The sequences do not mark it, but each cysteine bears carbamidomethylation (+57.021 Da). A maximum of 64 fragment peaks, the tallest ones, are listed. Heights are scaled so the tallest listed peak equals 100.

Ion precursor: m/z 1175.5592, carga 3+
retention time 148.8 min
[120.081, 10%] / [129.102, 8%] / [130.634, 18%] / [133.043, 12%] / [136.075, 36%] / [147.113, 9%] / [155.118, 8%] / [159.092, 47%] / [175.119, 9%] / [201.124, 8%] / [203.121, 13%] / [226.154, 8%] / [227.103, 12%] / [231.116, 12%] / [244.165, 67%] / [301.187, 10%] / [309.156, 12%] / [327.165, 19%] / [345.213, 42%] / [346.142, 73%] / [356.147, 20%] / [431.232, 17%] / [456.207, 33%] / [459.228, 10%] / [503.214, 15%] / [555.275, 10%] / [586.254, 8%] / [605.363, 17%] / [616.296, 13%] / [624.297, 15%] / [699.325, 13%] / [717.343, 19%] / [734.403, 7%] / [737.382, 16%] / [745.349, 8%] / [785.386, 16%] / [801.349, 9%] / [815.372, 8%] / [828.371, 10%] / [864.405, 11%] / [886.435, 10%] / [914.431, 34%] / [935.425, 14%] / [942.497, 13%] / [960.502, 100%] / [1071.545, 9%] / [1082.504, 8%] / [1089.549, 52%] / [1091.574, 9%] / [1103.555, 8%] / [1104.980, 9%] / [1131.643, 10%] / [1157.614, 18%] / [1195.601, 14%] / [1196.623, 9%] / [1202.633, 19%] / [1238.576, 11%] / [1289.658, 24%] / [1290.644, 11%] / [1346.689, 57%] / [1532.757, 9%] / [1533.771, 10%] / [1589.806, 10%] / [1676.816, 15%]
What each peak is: 147.113 y1+ | 244.165 y2+ | 345.213 y3+ | 605.363 y5+ | 734.403 y6+ | 960.502 y8+ | 1089.549 y9+ | 1202.633 y10+ | 1289.658 y11+ | 1346.689 y12+ | 1532.757 y13+ | 1676.816 y15+ | 231.116 b2+ | 346.142 b3+ | 459.228 b4+ | 785.386 b7+ | 914.431 b8+ | 1082.504 b10+ | 1195.601 b11+ | 129.102 y1-H2O+ | 226.154 y2-H2O+ | 942.497 y8-H2O+ | 1071.545 y9-H2O+ | 203.121 a2+ | 431.232 a4+ | 886.435 a8+ | 201.124 SI internal | 227.103 EP internal | 309.156 PTQ-H2O internal | 327.165 PTQ internal | 356.147 EPE internal | 456.207 PTQE internal | 503.214 PEEF internal | 616.296 PEEFL internal | 624.297 PTQEPA internal | 717.343 PEEFLT internal | 120.081 Imm-F | 133.043 Imm-C(cam) | 136.075 Imm-Y | 159.092 Imm-W | 1533.771 y13+ iso1
Assignment: VMDLPTQEPALGTTCYASGWGSIEPEEFLTPK (firm)
Modifications: only the fixed ones; Formula: C157H238N36O52S2; Calculated mass: 3523.6527 Da; Precursor mass error: +0.9 ppm; Share of listed intensity explained: 79%; Bonds covered: 19 of 31; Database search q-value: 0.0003; Measured neutral mass: 3523.656 Da

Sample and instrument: The sample derives from Homo sapiens. Sample details: material: urine; method: Orbitrap Exploris 480, FAIMS 3 compensation voltages, 180 min gradient. Proteolytic enzyme: trypsin. The peptide ions were fragmented by HCD.